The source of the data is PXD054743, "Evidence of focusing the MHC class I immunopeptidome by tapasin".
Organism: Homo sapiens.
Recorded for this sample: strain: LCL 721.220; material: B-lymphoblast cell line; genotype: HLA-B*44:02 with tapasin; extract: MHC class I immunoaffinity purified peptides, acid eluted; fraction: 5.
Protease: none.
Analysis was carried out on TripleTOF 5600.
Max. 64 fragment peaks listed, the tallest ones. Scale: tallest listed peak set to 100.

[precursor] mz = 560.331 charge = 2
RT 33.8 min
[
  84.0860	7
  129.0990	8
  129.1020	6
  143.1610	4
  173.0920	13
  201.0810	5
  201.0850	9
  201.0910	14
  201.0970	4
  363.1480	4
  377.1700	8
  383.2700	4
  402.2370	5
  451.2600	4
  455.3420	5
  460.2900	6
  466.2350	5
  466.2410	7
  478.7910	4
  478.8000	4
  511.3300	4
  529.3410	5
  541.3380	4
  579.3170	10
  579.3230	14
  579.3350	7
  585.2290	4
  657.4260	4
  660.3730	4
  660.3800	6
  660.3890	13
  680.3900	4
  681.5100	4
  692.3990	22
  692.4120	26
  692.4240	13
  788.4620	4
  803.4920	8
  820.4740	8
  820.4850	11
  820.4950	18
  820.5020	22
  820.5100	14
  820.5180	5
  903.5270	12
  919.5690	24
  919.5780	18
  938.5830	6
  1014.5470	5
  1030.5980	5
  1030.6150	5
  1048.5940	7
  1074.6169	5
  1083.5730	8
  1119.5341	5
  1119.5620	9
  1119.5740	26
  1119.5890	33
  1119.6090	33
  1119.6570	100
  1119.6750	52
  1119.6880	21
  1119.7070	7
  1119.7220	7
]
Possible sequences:
1. AEVKLLRQY - very high
Modifications: none
Calculated mass: 1118.6448 Da
Backbone bonds with an ion: 7 of 8
Protein match: Formin-like protein 3 (FMNL3, Q8IVF7)
Residues: 689-697
Taxon: Homo sapiens
Precursor neutral mass: 1118.647 Da
Peak identities:
mz,ion
173.0920,a2
201.0850,b2
402.2370,y6-17^2+
460.2900,y7^2+
466.2410,y3
541.3380,b5
579.3230,y4
692.4120,y5
803.4920,y6-17
820.5020,y6
919.5690,y7
938.5830,b8
1030.5980,y8-18
1048.5940,y8
1119.6570,precursor